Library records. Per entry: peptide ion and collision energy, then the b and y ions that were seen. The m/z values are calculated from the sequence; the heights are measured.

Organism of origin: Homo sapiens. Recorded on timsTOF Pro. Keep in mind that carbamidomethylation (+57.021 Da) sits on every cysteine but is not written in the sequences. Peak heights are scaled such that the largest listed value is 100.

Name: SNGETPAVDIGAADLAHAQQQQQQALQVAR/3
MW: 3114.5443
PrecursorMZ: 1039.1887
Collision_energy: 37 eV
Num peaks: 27
259.104 51 b3
388.146 45 b4
473.283 44 y4
489.194 100 b5
586.367 40 y5
657.284 16 b7
756.352 52 b8
785.463 21 y7
810.387 23 b17²⁺
817.430 29 y14²⁺
871.379 24 b9
909.490 39 y16²⁺
967.004 46 y17²⁺
984.463 12 b10
1002.522 25 y18²⁺
1038.041 45 y19²⁺
1041.485 4 b11
1041.580 31 y9
1066.551 39 y20²⁺
1102.022 33 b22²⁺
1112.522 11 b12
1123.093 52 y21²⁺
1180.607 44 y22²⁺
1230.141 29 y23²⁺
1314.186 13 y25²⁺
1364.710 25 y26²⁺
1429.231 25 y27²⁺

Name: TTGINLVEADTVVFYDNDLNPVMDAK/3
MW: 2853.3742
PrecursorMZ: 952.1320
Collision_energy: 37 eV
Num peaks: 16
333.177 49 y3
373.208 63 b4
464.217 62 y4
558.771 49 y10²⁺
600.335 45 b6
660.339 44 y6
699.404 53 b7
771.351 34 y13²⁺
774.381 39 y7
820.885 46 y14²⁺
828.446 30 b8
887.466 100 y8
1002.492 61 y9
1231.562 32 y11
1313.695 30 b13
1541.694 15 y13

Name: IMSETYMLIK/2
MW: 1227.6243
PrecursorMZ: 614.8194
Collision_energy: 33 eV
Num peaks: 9
245.132 60 b2
373.281 100 y3
667.385 75 y5
725.317 63 b6
768.432 39 y6
856.358 22 b7
897.475 56 y7
984.507 59 y8
1115.547 74 y9

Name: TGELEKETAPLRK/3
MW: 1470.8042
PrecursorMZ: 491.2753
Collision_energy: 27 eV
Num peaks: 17
257.179 55 y4²⁺
288.119 28 b3
292.698 51 y5²⁺
394.195 45 b7²⁺
401.203 49 b4
407.743 36 y7²⁺
416.298 43 y3
471.790 34 y8²⁺
513.351 100 y4
530.246 23 b5
584.388 25 y5
592.854 39 y10²⁺
685.436 69 y6
685.886 42 y12²⁺
814.478 30 y7
942.573 9 y8
1071.616 28 y9

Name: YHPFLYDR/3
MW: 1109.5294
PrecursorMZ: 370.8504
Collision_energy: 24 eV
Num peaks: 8
290.146 33 y2
301.130 49 b2
398.182 51 b3
411.203 52 b6²⁺
453.209 100 y3
545.251 65 b4
566.293 26 y4
658.335 74 b5